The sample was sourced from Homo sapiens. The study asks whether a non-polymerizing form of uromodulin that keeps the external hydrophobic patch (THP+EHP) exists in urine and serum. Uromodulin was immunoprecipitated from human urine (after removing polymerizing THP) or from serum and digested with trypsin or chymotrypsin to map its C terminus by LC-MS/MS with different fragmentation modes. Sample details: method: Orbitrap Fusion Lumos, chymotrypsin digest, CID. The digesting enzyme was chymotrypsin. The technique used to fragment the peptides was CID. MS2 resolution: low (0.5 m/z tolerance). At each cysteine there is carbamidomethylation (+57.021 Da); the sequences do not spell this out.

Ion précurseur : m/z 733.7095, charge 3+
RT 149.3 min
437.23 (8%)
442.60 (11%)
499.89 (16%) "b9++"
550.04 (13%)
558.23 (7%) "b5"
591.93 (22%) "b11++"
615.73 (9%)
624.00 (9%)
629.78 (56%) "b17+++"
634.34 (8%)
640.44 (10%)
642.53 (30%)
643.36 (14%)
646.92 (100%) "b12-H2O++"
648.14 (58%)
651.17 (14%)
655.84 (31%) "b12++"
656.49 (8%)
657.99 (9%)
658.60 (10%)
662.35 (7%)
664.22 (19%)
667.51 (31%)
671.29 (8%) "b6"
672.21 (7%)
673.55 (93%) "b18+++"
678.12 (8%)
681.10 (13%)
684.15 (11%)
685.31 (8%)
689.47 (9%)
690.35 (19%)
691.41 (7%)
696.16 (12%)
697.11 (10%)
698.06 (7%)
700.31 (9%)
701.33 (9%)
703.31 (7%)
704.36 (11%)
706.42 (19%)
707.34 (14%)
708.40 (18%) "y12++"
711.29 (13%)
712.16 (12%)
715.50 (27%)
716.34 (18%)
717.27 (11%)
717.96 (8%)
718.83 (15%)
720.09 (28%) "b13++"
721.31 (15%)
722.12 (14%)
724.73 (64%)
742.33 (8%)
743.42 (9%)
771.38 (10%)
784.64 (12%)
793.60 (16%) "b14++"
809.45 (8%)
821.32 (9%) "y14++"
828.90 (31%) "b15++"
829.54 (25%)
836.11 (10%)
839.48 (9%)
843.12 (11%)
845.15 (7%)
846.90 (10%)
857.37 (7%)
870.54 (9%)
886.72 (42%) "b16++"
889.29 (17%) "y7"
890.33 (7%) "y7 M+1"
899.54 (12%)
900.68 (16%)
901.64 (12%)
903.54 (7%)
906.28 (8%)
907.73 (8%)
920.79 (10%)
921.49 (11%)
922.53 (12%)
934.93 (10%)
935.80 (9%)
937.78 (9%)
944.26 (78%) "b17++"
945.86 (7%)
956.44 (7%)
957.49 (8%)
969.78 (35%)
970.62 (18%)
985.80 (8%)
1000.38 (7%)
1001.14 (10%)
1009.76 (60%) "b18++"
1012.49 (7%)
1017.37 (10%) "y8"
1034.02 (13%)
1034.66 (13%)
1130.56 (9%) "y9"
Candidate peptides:
1) RDASKILVDALQKFADDMY [0.99]
Modified residues: none; Monoisotopic mass: 2198.1042 Da; Mass error: +1.1 ppm; Explained intensity: 39%; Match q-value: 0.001; Protein: Renin receptor (ATP6AP2, O75787); Location: 234-252; Organism: Homo sapiens; Observed mass: 2198.107 Da; Order taken from the database: R1-K5, V8-D9